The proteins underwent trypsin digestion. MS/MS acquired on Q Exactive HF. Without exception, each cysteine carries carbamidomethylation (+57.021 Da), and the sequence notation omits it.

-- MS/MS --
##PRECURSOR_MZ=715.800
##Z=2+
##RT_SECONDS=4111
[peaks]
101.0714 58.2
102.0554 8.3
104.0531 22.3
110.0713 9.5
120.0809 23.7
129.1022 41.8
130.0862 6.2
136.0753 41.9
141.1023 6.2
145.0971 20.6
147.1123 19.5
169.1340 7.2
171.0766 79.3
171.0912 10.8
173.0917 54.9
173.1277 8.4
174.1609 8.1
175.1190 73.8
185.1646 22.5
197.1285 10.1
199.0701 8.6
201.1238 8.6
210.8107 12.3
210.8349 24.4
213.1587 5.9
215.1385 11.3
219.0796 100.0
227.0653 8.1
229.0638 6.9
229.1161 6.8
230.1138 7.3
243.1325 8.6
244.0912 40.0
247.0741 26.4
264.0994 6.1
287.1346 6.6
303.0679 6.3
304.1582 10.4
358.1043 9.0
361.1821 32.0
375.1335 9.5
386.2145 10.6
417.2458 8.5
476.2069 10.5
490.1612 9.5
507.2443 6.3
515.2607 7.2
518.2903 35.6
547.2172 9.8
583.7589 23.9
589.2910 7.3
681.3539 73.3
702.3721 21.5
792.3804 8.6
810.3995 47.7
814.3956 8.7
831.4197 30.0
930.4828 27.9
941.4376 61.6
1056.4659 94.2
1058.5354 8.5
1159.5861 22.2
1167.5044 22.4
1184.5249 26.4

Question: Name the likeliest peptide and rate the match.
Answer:
1. DMQDM[Oxidation]EFTIER (prob. 0.99)

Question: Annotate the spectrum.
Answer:
175.1190	y1
304.1582	y2
417.2458	y3
518.2903	y4
941.4376	y7
1056.4659	y8
1184.5249	y9
247.0741	b2
375.1335	b3
490.1612	b4
287.1346	y2-17
1167.5044	y9-17
583.7589	y9-18(2+)
229.0638	b2-18
358.1043	b3-17
219.0796	a2
101.0714	imm(Q)
102.0554	imm(E)
104.0531	imm(M)
120.0809	imm(F)